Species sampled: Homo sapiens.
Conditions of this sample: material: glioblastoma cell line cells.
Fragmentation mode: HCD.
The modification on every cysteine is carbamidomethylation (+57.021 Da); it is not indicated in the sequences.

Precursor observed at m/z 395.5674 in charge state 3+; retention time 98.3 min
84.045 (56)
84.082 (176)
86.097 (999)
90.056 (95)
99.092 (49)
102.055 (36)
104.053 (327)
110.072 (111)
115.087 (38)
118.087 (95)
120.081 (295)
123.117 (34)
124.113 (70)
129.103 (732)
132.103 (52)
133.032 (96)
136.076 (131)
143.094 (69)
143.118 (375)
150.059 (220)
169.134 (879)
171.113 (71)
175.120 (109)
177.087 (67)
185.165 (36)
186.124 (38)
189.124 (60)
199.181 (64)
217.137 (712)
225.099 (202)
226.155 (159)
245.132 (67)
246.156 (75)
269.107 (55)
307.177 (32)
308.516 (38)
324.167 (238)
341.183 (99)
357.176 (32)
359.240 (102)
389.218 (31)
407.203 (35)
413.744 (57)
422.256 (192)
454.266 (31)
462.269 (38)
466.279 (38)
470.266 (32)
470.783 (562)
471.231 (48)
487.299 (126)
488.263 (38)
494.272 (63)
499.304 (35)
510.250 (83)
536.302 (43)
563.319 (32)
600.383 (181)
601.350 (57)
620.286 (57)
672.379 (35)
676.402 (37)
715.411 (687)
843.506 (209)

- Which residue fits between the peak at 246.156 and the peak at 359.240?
  A difference of 113.084 is observed; it matches leucine or isoleucine (L/I), residue mass 113.084.

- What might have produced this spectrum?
  IMPKDIQLAR [near certain, 99%]

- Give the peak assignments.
  84.045 (Imm-Q-NH3) | 84.082 (Imm-K-NH3) | 86.097 (Imm-L/I) | 104.053 (Imm-M) | 175.120 (y1) | 217.137 (a2) | 226.155 (int. PK) | 245.132 (b2) | 246.156 (y2) | 341.183 (b6-NH3++) | 357.176 (int. DIQ) | 359.240 (y3) | 413.744 (y7-NH3++) | 422.256 (y7++) | 454.266 (int. PKDI) | 462.269 (y8-NH3++) | 470.266 (b8++) | 470.783 (y8++) | 487.299 (y4) | 536.302 (y9++) | 600.383 (y5) | 715.411 (y6) | 843.506 (y7)

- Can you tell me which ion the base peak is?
  m/z 86.097 corresponds to Imm-L/I, i.e. the immonium ion of leucine or isoleucine.

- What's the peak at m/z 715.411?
  The identity of the m/z 715.411 peak is y6: the last 6 residues (DIQLAR), charge 1+.